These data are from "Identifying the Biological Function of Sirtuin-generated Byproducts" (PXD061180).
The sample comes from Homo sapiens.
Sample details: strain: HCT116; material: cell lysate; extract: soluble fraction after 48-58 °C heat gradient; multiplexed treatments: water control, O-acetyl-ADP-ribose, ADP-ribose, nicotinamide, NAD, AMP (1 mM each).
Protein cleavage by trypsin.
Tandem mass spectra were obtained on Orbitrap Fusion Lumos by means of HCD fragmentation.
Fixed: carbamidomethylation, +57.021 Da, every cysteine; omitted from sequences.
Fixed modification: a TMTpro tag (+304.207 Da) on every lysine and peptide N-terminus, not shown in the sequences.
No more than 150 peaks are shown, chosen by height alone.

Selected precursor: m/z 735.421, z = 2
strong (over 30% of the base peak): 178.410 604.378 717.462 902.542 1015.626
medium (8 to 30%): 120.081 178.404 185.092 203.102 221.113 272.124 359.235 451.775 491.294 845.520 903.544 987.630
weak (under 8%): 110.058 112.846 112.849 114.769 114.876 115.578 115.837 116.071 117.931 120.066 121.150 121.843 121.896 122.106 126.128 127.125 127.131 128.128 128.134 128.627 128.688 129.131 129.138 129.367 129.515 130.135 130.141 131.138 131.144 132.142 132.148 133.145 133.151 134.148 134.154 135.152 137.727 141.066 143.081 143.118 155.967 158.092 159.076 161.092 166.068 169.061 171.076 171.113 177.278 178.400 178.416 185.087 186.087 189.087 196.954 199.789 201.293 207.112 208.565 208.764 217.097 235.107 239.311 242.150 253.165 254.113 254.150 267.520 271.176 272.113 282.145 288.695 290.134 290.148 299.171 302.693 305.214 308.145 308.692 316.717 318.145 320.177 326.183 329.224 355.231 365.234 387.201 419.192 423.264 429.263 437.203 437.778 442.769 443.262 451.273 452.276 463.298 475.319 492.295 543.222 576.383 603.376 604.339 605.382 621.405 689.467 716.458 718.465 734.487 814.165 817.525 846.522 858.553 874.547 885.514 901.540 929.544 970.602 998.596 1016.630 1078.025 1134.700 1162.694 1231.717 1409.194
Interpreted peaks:
ion	m/z
y1 +T	120.066
y2 +T	221.113
y3 +S	308.145
b1 +W	491.294
b2 +L	604.378
b3 +L	717.462
b4 +Q	845.520
b5 +G	902.542
b6 +I	1015.626
b7 +F	1162.694
y2-H2O	203.102
y3-H2O	290.134
y4-H2O	437.203
b5-NH3	885.514
b6-NH3	998.596
b8-H2O	1231.717
a1	463.298
a2	576.383
a3	689.467
a4	817.525
a5	874.547
a6	987.630
a7	1134.700
int GI-CO	143.118
int QG-CO	158.092
int ST-CO	161.092
int ST-H2O	171.076
int GI	171.113
int QG	186.087
int ST	189.087
int FS-CO	207.112
int FS-H2O	217.097
int FS	235.107
int LQ	242.150
int LQG	299.171
int LLQ	355.231
Imm-F	120.081
cleaved tag	305.214
tag reporter	126.128
tag reporter	127.125
tag reporter	127.131
tag reporter	128.128
tag reporter	128.134
tag reporter	129.131
tag reporter	129.138
tag reporter	130.135
tag reporter	130.141
tag reporter	131.138
tag reporter	131.144
tag reporter	132.142
tag reporter	132.148
tag reporter	133.145
tag reporter	133.151
tag reporter	134.148
tag reporter	134.154
tag reporter	135.152
b1 13C	492.295
b2 13C	605.382
b3 13C	718.465
b4 13C	846.522
b5 13C	903.544
b6 13C	1016.630
Suggested sequence: WLLQGIFSTT
Probability correct: 99%
Mods: only the fixed ones
Calculated monoisotopic mass: 1468.8251 Da
Share of listed intensity explained: 66%
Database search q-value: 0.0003
Protein's organism: Homo sapiens
Observed mass: 1468.827 Da
Order not fixed by the main ion series: none